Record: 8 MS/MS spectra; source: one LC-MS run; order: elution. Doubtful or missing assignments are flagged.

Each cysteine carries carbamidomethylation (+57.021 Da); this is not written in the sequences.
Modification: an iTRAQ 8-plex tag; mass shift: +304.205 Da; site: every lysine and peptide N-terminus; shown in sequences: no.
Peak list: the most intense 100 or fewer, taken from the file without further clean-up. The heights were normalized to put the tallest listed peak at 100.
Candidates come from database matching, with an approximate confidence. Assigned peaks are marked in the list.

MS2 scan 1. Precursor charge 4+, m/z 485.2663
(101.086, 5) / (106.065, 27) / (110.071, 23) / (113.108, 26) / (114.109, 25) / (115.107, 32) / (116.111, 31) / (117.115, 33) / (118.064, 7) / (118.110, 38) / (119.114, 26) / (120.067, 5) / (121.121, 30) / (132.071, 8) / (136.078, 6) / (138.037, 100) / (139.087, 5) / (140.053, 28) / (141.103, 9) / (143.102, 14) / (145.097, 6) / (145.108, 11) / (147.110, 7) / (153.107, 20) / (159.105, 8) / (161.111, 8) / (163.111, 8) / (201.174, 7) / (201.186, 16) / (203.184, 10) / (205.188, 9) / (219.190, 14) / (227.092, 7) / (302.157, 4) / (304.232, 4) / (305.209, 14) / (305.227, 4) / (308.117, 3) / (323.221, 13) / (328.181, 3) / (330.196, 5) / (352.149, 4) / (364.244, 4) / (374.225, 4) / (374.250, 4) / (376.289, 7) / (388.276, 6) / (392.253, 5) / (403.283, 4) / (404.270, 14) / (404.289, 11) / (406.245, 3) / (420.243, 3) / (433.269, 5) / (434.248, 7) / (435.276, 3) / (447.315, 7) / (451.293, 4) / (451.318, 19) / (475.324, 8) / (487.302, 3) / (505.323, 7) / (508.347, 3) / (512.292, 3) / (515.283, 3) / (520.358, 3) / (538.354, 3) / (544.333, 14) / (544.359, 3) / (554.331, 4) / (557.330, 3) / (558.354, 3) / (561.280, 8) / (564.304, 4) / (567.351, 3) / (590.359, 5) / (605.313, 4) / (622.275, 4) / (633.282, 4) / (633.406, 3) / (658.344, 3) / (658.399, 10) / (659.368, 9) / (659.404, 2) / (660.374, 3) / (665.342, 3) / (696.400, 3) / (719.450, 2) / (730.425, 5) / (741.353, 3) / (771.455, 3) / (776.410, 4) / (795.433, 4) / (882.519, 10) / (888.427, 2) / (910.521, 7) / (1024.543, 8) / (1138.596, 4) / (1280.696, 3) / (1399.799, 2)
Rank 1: not identified

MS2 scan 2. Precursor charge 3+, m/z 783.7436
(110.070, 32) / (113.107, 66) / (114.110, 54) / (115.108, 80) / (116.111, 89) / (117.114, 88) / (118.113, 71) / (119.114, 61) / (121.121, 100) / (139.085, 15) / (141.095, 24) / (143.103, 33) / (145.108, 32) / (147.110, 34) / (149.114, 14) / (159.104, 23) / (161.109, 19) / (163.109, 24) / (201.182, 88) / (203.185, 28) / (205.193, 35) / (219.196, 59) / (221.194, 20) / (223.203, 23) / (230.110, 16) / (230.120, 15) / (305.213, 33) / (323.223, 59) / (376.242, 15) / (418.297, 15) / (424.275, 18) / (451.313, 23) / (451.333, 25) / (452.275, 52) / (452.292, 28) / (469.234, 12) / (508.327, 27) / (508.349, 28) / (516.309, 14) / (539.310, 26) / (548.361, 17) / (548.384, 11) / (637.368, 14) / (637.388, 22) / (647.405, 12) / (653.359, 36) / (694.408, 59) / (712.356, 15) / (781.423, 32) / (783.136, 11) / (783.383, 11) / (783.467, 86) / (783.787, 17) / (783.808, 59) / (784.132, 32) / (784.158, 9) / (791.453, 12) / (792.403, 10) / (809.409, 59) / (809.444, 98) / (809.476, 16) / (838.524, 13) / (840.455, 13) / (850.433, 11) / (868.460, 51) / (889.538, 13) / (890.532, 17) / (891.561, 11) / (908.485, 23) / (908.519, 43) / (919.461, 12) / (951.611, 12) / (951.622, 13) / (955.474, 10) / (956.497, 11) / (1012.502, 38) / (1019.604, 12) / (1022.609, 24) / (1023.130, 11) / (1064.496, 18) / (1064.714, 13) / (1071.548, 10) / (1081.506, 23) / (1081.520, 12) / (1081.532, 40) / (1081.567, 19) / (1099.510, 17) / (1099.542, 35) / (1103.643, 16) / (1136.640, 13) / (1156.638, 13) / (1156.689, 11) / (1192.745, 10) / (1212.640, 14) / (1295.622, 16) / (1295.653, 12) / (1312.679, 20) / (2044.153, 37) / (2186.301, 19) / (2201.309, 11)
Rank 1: unidentified

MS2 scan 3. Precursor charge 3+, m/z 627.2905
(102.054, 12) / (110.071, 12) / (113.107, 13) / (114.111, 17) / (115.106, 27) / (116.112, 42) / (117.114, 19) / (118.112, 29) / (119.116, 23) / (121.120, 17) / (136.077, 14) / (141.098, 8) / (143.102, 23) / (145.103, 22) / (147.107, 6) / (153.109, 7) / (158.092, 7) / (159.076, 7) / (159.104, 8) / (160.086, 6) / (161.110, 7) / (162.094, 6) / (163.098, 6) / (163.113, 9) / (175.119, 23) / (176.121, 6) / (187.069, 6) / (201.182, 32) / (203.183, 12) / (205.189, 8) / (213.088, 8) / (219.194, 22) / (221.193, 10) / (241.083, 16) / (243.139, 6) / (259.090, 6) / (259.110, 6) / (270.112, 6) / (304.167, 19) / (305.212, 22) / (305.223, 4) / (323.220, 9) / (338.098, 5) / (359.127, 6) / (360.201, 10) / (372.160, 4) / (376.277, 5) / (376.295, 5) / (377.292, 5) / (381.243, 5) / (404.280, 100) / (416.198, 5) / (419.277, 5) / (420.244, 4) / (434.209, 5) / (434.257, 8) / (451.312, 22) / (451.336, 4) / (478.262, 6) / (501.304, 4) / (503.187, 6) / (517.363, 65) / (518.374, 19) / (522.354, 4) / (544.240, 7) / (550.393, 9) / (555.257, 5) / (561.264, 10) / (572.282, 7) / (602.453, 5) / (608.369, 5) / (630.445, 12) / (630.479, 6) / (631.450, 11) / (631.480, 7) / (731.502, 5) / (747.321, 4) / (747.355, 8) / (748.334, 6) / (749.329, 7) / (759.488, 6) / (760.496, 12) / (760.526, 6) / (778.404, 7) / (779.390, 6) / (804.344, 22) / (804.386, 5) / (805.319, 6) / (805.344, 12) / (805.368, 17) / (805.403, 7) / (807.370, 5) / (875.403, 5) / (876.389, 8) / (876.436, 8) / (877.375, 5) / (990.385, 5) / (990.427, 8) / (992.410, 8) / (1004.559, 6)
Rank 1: unidentified

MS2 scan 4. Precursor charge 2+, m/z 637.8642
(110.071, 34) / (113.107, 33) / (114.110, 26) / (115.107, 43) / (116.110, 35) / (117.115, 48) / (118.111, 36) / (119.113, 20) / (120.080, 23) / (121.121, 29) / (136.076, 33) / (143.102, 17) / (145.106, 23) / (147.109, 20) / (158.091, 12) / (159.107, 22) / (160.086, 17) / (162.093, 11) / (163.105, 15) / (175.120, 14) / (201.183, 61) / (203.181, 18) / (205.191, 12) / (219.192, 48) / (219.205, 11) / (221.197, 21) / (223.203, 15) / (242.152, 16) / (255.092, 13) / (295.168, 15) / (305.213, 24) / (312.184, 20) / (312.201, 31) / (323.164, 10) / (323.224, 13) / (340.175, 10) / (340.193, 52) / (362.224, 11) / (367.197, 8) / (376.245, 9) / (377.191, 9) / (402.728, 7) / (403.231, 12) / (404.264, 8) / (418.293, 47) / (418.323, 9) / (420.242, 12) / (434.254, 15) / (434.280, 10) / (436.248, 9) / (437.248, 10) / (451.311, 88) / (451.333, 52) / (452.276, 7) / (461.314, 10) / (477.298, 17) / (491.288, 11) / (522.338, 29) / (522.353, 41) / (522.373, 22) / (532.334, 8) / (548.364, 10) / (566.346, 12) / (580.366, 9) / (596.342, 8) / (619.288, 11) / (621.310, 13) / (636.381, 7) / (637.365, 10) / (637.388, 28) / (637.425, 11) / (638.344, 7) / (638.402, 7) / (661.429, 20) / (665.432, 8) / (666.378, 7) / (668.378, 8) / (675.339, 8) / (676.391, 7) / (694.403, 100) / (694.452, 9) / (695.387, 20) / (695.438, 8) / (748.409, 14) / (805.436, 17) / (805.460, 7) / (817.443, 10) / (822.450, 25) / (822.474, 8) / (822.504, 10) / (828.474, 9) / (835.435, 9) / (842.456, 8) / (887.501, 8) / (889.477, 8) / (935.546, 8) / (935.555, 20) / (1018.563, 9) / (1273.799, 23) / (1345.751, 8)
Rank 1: no reliable match

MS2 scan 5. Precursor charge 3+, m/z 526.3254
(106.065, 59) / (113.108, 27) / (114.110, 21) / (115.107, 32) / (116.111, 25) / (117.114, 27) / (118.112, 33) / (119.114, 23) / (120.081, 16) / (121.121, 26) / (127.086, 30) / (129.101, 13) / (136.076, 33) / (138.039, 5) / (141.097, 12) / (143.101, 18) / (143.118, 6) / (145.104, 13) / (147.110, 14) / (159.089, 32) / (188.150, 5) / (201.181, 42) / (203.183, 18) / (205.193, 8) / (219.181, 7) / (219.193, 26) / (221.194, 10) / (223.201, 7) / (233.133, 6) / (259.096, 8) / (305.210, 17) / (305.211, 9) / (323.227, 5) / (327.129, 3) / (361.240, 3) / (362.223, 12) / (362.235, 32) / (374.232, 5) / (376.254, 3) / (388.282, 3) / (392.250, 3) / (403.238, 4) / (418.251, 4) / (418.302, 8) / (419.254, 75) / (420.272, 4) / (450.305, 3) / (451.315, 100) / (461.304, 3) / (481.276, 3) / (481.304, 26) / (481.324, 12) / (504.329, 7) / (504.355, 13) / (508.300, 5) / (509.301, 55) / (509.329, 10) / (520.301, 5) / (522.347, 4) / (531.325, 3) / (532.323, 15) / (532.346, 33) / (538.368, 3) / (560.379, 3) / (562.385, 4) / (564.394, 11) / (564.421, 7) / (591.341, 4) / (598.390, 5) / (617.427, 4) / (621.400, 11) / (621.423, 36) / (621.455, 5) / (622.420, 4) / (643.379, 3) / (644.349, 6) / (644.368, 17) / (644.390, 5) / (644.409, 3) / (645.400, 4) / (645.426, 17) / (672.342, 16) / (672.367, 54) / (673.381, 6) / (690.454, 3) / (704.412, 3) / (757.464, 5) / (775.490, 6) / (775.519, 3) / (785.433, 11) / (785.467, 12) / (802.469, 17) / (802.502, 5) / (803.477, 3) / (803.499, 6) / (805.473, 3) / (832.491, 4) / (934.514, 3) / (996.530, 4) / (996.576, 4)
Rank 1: none found

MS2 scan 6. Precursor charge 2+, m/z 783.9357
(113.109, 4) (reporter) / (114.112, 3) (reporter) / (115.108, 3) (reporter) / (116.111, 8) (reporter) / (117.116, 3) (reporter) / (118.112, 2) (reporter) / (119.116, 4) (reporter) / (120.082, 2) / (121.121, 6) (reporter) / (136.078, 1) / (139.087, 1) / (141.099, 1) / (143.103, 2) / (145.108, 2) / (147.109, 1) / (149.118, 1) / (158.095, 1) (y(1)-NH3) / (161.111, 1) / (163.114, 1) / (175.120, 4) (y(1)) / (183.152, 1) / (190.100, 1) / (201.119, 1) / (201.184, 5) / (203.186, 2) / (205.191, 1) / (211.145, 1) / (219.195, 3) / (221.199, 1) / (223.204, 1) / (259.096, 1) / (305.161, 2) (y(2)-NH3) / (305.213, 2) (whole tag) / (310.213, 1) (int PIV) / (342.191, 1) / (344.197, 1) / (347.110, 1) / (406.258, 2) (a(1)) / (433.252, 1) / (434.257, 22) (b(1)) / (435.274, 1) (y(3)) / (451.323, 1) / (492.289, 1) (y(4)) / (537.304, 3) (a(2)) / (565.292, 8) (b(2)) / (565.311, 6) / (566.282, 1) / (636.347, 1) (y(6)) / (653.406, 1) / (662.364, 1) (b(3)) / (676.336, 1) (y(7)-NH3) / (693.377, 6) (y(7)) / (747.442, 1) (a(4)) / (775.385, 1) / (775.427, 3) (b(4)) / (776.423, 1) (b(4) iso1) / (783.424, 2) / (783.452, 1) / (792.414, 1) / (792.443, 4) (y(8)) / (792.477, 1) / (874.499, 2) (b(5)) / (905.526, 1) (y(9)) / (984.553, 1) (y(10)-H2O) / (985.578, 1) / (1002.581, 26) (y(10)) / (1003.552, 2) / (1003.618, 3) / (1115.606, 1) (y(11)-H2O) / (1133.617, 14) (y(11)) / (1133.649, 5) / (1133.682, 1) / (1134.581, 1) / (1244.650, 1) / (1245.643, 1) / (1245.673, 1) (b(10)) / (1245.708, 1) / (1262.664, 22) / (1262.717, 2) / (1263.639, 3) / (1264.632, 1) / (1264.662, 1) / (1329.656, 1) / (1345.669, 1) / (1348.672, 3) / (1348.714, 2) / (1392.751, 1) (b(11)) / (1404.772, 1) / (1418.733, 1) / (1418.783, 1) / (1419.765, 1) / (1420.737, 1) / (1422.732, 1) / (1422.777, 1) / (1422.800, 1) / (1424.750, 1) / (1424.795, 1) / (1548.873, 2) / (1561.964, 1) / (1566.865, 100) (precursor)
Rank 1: EMPIVGGSGIFR
Conf.: 30%
Next best: EMPIVGGSGLFR, probability 30%; EMPIVGGTGVFR, probability 30%

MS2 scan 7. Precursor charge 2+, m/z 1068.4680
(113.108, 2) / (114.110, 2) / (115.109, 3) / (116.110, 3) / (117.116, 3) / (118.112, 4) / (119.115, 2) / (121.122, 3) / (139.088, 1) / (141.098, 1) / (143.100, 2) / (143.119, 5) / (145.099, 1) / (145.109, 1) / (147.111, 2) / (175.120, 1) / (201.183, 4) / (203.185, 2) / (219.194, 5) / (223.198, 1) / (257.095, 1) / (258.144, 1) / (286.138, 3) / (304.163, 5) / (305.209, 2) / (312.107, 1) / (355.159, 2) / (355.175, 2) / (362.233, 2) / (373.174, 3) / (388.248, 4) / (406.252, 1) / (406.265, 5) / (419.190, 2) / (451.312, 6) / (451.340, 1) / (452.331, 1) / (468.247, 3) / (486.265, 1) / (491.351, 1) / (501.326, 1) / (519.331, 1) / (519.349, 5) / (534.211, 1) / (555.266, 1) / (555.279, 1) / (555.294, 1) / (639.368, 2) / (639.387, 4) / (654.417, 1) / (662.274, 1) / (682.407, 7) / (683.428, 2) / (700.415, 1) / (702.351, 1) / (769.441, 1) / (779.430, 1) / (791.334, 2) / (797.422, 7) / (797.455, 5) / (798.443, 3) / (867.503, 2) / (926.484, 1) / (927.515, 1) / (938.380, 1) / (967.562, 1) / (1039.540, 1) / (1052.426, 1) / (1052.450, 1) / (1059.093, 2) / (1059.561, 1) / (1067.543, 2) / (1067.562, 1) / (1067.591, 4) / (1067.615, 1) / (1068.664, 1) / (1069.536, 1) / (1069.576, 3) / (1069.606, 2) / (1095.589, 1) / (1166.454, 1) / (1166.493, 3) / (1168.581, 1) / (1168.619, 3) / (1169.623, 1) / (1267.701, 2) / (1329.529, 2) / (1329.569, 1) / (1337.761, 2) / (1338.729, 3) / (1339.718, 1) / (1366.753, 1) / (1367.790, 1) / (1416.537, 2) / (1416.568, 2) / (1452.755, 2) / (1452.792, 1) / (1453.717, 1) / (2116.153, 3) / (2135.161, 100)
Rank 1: none found

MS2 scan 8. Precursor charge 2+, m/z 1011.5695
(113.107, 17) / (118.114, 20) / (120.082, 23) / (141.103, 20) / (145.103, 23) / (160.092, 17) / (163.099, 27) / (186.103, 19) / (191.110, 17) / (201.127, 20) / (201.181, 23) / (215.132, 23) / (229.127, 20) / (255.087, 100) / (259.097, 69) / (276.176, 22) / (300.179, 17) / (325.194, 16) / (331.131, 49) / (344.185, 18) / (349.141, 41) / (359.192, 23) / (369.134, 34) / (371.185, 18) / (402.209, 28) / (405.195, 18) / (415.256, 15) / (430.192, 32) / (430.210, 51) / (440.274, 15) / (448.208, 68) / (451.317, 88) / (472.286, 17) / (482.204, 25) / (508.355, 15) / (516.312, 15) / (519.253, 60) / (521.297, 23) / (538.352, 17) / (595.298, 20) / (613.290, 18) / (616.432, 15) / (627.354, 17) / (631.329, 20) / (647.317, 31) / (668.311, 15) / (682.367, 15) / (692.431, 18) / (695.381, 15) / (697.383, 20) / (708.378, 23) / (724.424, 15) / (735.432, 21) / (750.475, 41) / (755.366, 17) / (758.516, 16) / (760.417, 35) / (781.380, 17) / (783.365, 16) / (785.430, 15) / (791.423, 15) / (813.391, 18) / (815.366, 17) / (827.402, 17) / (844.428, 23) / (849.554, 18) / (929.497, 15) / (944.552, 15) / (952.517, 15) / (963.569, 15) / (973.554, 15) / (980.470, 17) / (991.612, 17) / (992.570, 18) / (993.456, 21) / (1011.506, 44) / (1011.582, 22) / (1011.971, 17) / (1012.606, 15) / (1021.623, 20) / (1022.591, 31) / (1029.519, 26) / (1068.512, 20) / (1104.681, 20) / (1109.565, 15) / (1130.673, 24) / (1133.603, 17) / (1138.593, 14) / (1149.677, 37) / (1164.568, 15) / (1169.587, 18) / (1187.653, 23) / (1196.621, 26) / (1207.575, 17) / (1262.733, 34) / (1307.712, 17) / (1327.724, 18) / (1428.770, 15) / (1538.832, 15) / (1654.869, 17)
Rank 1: unknown

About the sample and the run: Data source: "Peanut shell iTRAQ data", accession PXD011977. Sample origin: Arachis hypogaea. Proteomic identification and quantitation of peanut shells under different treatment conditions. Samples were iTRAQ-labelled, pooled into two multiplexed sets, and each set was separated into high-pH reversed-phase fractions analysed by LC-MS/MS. The digesting enzyme was trypsin. The measurements were made on TripleTOF 5600.